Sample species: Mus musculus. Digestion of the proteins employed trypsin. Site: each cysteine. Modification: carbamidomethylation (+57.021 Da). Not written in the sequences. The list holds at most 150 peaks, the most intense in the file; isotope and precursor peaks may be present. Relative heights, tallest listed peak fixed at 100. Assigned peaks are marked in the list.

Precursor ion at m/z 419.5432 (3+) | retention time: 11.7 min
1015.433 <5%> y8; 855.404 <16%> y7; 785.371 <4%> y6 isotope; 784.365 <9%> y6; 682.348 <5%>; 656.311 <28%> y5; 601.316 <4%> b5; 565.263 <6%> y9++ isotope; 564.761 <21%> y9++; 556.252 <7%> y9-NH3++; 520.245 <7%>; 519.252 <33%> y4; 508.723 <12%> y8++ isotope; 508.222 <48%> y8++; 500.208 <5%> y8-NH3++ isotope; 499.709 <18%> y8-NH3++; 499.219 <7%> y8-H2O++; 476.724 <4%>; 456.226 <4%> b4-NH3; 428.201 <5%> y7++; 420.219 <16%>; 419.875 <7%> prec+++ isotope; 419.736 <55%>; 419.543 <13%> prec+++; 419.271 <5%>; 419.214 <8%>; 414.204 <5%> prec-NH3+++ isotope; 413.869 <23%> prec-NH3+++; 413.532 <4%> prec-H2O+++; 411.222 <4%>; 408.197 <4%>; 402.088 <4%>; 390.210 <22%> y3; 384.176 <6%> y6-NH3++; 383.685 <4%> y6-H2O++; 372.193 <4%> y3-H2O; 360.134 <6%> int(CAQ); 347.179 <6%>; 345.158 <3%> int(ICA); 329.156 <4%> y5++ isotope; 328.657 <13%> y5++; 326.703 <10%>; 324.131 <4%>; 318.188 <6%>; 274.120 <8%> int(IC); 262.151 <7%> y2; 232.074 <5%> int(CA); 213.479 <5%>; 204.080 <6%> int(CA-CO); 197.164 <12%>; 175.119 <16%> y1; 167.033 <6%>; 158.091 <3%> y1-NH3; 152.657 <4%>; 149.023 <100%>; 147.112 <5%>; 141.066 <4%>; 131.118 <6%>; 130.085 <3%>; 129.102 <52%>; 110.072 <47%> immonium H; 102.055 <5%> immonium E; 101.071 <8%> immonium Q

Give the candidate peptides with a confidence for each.
KICAQHEQSR 0.99

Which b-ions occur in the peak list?
b5.

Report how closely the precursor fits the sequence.
Error in ppm: -1.1 (calculated m/z 419.5437).